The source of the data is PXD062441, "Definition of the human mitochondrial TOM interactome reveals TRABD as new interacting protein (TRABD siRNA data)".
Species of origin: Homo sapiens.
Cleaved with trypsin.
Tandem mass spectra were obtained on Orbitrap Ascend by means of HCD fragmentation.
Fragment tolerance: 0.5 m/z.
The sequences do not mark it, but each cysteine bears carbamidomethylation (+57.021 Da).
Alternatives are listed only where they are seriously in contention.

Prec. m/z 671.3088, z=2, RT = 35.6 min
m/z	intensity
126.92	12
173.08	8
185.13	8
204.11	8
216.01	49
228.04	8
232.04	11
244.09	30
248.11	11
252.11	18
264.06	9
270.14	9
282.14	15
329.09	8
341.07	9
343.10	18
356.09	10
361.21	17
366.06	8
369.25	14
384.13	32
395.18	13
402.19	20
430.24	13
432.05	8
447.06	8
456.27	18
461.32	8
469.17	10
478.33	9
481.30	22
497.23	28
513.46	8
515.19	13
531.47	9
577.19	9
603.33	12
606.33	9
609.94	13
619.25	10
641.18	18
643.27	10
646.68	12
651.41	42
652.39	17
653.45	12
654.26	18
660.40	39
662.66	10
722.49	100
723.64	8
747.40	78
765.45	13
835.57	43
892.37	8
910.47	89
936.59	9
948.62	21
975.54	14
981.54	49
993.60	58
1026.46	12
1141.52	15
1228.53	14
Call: LSCAYSGFSSPR[Label:13C(6)15N(4)]
Confidence: 99%
Monoisotopic mass: 1340.6059 Da
Error: -2.1 ppm
Bond coverage: 11 of 11
Peak labels:
126.92	12	unknown
173.08	8	a2
185.13	8	y1
204.11	8	unknown
216.01	49	unknown
228.04	8	unknown
232.04	11	unknown
244.09	30	unknown
248.11	11	unknown
252.11	18	unknown
264.06	9	unknown
270.14	9	unknown
282.14	15	y2
329.09	8	unknown
341.07	9	unknown
343.10	18	b3-H2O
356.09	10	unknown
361.21	17	b3
366.06	8	unknown
369.25	14	y3
384.13	32	unknown
395.18	13	unknown
402.19	20	unknown
430.24	13	unknown
432.05	8	b4
447.06	8	unknown
456.27	18	y4
461.32	8	unknown
469.17	10	unknown
478.33	9	unknown
481.30	22	unknown
497.23	28	unknown
513.46	8	unknown
515.19	13	unknown
531.47	9	unknown
577.19	9	b5-H2O
603.33	12	y5
606.33	9	unknown
609.94	13	unknown
619.25	10	unknown
641.18	18	unknown
643.27	10	unknown
646.68	12	unknown
651.41	42	unknown
652.39	17	unknown
653.45	12	unknown
654.26	18	unknown
660.40	39	y6
662.66	10	unknown
722.49	100	unknown
723.64	8	unknown
747.40	78	y7
765.45	13	unknown
835.57	43	unknown
892.37	8	y8-H2O
910.47	89	y8
936.59	9	unknown
948.62	21	unknown
975.54	14	unknown
981.54	49	y9
993.60	58	unknown
1026.46	12	unknown
1141.52	15	y10
1228.53	14	y11